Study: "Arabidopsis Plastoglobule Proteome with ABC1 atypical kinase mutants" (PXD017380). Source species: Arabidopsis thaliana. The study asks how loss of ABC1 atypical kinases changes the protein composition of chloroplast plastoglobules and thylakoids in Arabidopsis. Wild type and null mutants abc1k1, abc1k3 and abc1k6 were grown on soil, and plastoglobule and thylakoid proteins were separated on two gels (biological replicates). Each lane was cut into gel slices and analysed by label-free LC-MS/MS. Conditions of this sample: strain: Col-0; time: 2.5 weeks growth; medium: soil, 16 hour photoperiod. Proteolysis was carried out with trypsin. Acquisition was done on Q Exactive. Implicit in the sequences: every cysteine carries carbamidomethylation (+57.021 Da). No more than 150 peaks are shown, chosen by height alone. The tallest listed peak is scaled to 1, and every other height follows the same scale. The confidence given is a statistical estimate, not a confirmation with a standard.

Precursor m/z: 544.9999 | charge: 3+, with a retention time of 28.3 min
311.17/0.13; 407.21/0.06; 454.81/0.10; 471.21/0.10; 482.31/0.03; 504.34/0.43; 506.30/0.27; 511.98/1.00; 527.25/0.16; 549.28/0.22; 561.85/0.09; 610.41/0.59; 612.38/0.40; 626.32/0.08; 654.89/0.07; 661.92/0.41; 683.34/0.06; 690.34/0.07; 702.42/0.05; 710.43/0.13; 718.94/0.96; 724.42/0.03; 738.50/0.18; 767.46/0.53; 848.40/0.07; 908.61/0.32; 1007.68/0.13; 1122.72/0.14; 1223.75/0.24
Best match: VPNVTDVGLKPRPIK
Match probability: 0.99
Other possibilities: none found
Molecular formula: C74H129N21O20; Precursor error: +3.4 ppm; Intensity explained: 85%; Bond coverage: 9 of 14; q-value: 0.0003; Measured neutral mass: 1631.978 Da
Fragment ions:
mz,ion
511.98,y14³⁺
718.94,y13²⁺
610.41,y5
767.46,y14²⁺
504.34,y9²⁺
661.92,y12²⁺
612.38,y11²⁺
908.61,y8
1223.75,y11
738.50,y6
527.25,PNVTD internal
1122.72,y10
1007.68,y9
311.17,b3
710.43,y13-NH3²⁺
454.81,y8²⁺
561.85,y10²⁺
626.32,b6